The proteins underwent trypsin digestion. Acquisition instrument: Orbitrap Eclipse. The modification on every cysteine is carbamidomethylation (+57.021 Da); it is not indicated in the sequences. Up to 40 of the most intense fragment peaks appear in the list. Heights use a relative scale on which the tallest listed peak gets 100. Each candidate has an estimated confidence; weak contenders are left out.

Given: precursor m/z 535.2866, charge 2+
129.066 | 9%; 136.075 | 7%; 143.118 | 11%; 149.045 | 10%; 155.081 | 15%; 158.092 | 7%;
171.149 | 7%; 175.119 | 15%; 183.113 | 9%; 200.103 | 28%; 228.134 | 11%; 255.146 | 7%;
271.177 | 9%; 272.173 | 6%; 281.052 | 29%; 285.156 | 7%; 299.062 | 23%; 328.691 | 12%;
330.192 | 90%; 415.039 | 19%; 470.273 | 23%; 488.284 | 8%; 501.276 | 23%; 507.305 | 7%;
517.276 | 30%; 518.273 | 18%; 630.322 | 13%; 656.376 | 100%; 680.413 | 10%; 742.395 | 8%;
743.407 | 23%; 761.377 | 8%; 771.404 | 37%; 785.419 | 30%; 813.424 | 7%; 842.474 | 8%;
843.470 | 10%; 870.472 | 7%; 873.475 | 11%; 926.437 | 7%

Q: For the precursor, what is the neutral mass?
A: First m/z − 1.00728, then × 2: 1068.559 Da.

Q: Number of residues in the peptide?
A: It has 11 residues.

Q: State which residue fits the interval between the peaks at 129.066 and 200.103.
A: The residue matching the gap of 71.037 is alanine (A), residue mass 71.037.

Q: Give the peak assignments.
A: 656.376 y6; 771.404 y7; 200.103 b3; 175.119 y1; 328.691 y6^2+; 129.066 b2; 255.146 y2-NH3; 870.472 y8; 158.092 y1-NH3; 272.173 y2

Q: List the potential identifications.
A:
1) GAAVDPSSLPR: 0.99
Likely also present: GAVVLEPATGR (2+, m/z 535.30): 228.134 b3; 501.276 y5; 630.322 y6; 743.407 y7; 842.474 y8